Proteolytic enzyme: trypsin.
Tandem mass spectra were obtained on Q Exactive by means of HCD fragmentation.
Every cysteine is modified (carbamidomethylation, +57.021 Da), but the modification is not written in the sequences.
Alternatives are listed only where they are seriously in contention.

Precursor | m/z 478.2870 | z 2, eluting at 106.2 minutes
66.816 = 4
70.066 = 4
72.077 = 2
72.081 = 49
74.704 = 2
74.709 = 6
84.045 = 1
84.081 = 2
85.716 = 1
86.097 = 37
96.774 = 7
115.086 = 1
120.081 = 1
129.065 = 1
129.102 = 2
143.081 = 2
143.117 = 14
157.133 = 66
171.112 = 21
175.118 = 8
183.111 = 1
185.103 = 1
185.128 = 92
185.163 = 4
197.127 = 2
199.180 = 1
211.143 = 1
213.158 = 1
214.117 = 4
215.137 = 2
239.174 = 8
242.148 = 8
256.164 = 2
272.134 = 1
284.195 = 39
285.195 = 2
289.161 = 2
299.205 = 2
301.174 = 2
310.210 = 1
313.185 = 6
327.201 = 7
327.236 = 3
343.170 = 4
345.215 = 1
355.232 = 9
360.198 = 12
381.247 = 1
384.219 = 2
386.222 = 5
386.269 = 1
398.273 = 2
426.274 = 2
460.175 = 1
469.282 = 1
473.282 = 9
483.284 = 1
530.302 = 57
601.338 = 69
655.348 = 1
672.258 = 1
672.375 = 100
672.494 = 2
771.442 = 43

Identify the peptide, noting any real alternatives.
ALVAAGLANR (confidence 99%)

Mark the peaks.
ion	m/z
imm(V)	72.081
imm(L/I)	86.097
AA-CO internal	115.086
AG internal	129.065
AA internal	143.081
VA-CO internal	143.117
a2	157.133
VA internal	171.112
y1	175.118
b2	185.128
LV-CO internal	185.163
LV internal	213.158
VAA internal	242.148
y2-NH3	272.134
b3	284.195
y2	289.161
y6²⁺	301.174
AAGL internal	313.185
a4	327.236
y3-NH3	343.170
b4	355.232
y3	360.198
y8²⁺	386.222
prec-H2O²⁺	469.282
y4	473.282
y5	530.302
y6	601.338
y7-NH3	655.348
y7	672.375
y8	771.442

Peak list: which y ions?
y1, y2, y3, y4, y5, y6, y7 and y8.

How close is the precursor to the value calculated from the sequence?
Using the theoretical m/z of 478.2878, one obtains an error of -1.7 ppm.